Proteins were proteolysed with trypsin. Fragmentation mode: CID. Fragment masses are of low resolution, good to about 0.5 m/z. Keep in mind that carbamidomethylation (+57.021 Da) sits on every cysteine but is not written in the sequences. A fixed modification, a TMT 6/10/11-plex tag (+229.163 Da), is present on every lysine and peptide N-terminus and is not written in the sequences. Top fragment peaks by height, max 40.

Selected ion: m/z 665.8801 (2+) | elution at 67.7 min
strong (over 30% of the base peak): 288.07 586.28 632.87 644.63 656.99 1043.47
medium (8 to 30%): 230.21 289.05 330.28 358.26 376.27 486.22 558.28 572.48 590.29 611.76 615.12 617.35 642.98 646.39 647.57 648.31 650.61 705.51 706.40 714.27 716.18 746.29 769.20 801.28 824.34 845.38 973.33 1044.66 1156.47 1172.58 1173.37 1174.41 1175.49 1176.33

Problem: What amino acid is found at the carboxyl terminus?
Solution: That is arginine (R).

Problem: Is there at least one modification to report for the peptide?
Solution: No.

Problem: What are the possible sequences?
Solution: QQEVSLELR
Reliability: near certain, 99%
Alternative assignments: n/a

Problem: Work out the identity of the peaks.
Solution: 288.07 [y(2)] | 330.28 [a(1)] | 358.26 [b(1)] | 486.22 [b(2)] | 615.12 [b(3)] | 617.35 [y(5)] | 656.99 [precursor-H2O^2+] | 714.27 [b(4)] | 716.18 [y(6)] | 801.28 [b(5)] | 845.38 [y(7)] | 973.33 [y(8)] | 1043.47 [b(7)] | 1044.66 [b(7) isotope] | 1156.47 [b(8)]

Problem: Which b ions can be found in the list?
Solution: b1, b2, b3, b4, b5, b7 and b8.

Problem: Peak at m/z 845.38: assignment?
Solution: Identity of m/z 845.38: y(7) - the last 7 residues (EVSLELR), charge 1+.

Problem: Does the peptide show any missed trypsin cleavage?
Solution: No missed cleavages.